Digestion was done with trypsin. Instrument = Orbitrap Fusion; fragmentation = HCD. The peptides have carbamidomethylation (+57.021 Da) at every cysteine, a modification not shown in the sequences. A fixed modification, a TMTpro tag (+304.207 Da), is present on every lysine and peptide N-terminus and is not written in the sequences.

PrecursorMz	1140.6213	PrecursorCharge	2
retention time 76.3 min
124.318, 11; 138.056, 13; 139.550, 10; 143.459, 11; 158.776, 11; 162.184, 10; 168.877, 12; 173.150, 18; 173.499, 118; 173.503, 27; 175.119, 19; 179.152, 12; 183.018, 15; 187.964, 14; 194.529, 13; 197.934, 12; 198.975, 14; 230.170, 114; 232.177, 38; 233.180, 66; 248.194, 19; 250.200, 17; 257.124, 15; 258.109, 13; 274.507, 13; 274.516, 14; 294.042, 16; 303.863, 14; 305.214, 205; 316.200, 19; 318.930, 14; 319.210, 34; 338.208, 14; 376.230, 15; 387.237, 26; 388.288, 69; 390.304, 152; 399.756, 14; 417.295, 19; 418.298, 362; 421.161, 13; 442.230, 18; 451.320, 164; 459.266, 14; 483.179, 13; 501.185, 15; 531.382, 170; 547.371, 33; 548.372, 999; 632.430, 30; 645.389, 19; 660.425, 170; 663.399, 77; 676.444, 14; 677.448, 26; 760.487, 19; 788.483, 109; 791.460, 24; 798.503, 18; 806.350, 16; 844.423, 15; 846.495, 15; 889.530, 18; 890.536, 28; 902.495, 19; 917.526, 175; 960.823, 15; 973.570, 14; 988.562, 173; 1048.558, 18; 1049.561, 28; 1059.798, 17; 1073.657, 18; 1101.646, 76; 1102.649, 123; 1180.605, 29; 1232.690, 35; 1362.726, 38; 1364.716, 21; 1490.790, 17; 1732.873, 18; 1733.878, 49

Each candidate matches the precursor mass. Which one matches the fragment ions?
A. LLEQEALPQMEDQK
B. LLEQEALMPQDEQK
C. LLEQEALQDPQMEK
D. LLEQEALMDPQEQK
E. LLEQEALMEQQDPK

Answer: E
The b and y ion matches total 8 for A, 10 for B, 8 for C, 10 for D and 14 for E.

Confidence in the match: very strong
Peak identities: 257.124 int(QQ), 258.109 int(EQ), 305.214 whole tag, 390.304 a1, 418.298 b1, 442.230 int(QEAL), 451.320 y1, 531.382 b2, 548.372 y2, 632.430 a3, 645.389 y3-H2O, 660.425 b3, 663.399 y3, 760.487 a4, 788.483 b4, 791.460 y4, 889.530 a5, 902.495 y5-NH3, 917.526 b5, 988.562 b6, 1048.558 y6, 1073.657 a7, 1101.646 b7, 1232.690 b8, 1732.873 b12